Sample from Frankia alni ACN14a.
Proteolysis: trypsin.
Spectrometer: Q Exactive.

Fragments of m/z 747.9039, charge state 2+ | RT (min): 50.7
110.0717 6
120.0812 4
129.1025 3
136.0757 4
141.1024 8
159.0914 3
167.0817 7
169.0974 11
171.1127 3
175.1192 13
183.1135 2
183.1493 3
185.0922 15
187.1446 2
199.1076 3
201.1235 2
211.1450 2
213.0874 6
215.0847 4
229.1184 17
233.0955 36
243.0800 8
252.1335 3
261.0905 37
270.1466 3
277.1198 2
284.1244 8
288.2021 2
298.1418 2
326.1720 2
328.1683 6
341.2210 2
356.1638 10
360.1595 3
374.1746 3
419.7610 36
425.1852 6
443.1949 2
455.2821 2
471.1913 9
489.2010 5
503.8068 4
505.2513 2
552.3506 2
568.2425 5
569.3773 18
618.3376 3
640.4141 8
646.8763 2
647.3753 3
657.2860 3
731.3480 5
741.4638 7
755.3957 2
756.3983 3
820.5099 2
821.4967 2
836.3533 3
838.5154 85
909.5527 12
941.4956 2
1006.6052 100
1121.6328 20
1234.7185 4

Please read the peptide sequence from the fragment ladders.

Precursor m/z 747.9039, charge 2+, neutral mass 1493.793 Da.

y ladder as read from the C-terminus, with water plus a proton (19.018) as the base:
y1 175.1192: +156.1014 = R
y2 288.2021: +113.0829 = L/I
y? 569.3773: +281.1752 = a stretch of undetermined residues
y? 640.4141: +71.0368 = A
y? 741.4638: +101.0497 = T
y? 838.5154: +97.0516 = P
y? 909.5527: +71.0373 = A
y? 1006.6052: +97.0525 = P
y? 1121.6328: +115.0276 = D
y? 1234.7185: +113.0857 = L/I
Final y -> MH+: 260.08 = possibly E + M (order not shown)

b ladder, starting at 1.007 for a proton, read from the N-terminus:
b2 261.0905: +260.0832 = possibly E + M (order not shown)
b3 374.1746: +113.0841 = L/I
b4 489.2010: +115.0264 = D
b6 657.2860: +168.0850 = possibly A + P (order not shown)

The steps fix [gap 260.0832]LDPAPTA[gap 281.1752]LR, where a mass stands for residues that they leave open. I and L are not distinguished.

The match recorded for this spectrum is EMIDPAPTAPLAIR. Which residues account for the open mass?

260.0832 Da is EM, whose residues add up to 260.083.
281.1752 Da is PLA, whose residues add up to 281.174.
The peptide's calculated mass is 1493.791 Da.

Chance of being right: 99%
Peak assignments:
mz,ion
1006.6052,y10+
838.5154,y8+
261.0905,b2+
419.7610,y8++
233.0955,a2+
1121.6328,y11+
569.3773,y5+
229.1184,internal ID
185.0922,internal DP-CO
175.1192,y1+
909.5527,y9+
169.0974,internal PA
356.1638,b3-H2O+
471.1913,b4-H2O+
640.4141,y6+
141.1024,internal PA-CO
284.1244,internal DPA
243.0800,b2-H2O+
741.4638,y7+
213.0874,internal DP
568.2425,b5-H2O+
489.2010,b4+
503.8068,y10++
1234.7185,y12+
199.1076,internal PT
360.1595,internal MID
183.1493,internal PL-CO
657.2860,b6+
171.1127,internal PT-CO
252.1335,internal APT-H2O
270.1466,internal APT
374.1746,b3+
201.1235,internal ID-CO
288.2021,y2+
552.3506,y5-NH3+
326.1720,internal IDP
820.5099,y8-H2O+
455.2821,y9++
211.1450,internal PL